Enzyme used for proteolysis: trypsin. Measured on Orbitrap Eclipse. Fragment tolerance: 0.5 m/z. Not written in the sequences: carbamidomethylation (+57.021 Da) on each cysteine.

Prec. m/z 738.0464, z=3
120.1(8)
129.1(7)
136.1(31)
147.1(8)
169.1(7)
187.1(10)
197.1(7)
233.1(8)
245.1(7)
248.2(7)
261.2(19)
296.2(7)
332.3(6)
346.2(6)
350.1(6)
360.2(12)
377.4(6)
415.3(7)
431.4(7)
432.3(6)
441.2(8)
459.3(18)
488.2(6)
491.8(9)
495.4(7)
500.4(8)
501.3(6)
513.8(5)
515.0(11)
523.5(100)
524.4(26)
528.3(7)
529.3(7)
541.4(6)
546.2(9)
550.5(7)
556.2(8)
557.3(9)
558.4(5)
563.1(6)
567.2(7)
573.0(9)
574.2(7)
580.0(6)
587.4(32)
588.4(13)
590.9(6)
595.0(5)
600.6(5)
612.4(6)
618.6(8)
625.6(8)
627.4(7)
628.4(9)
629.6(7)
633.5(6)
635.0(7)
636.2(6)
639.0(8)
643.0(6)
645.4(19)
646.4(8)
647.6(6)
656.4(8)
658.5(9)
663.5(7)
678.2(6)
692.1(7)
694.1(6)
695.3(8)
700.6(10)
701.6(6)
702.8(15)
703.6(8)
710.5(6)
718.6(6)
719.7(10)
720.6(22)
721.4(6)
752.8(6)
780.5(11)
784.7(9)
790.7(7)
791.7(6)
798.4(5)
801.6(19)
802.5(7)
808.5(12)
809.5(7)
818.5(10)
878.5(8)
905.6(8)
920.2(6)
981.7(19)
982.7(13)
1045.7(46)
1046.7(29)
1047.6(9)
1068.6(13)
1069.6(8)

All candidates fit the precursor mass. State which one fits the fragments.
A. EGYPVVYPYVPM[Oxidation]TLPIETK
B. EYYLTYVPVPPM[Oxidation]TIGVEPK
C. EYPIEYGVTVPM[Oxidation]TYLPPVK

EGYPVVYPYVPM[Oxidation]TLPIETK, listed as A. Matched b and y ions by option: 18 for A, 3 for B and 2 for C.

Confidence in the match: high
Matched peaks: imm. Y (136.1), b2 (187.1), y2 (248.2), y3-NH3 (360.2), y3 (377.4), y9^2+ (523.5), b5 (546.2), y10^2+ (573.0), y5 (587.4), y5 iso1 (588.4), b6-H2O (627.4), b6 (645.4), b6 iso1 (646.4), y6 (700.6), y12^2+ (702.8), a7 (780.5), y13^2+ (784.7), y7 (801.6), y7 iso1 (802.5), b7 (808.5), b7 iso1 (809.5), b8 (905.6), y9 (1045.7), y9 iso1 (1046.7), b9 (1068.6), b9 iso1 (1069.6)